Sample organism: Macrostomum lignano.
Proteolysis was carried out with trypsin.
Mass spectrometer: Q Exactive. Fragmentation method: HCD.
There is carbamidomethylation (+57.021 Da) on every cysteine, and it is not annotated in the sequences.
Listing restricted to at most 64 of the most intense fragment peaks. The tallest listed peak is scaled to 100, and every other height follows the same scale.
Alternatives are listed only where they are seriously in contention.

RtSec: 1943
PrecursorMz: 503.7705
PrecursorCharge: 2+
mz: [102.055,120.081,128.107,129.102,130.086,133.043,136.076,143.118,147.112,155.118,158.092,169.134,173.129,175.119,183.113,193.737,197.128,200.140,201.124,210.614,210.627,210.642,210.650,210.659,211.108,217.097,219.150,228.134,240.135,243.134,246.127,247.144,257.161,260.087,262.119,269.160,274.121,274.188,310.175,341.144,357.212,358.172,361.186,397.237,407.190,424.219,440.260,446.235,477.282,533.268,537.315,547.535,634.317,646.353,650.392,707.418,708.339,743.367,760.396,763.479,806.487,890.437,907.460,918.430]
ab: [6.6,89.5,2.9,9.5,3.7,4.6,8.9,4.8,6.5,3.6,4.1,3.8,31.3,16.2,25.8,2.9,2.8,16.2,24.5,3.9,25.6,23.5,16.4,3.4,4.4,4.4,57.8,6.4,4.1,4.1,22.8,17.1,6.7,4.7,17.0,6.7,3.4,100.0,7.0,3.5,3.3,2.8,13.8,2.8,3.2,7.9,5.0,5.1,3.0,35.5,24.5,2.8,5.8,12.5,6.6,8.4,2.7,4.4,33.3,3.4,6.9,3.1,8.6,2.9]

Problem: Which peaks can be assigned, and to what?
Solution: imm(F) (120.081), y1-NH3 (158.092), int. IS-CO (173.129), y1 (175.119), int. IS-H2O (183.113), int. NI-CO (200.140), int. IS (201.124), a2 (219.150), int. NI (228.134), b2 (247.144), y2-NH3 (257.161), int. SGD (260.087), int. FN (262.119), y2 (274.188), b3 (361.186), y4 (446.235), y5 (533.268), y6 (646.353), y7-NH3 (743.367), y7 (760.396), y8-NH3 (890.437), y8 (907.460)

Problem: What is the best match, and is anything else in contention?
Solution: VFNISGDVR
ID confidence: secure, 99%

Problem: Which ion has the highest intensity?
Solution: Peak m/z 274.188 -> y2: the last 2 residues (VR), charge 1+.

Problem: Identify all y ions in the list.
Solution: y1, y2, y4, y5, y6, y7 and y8.

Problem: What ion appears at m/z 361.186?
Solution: Identity of m/z 361.186: b3 - the first 3 residues (VFN), charge 1+.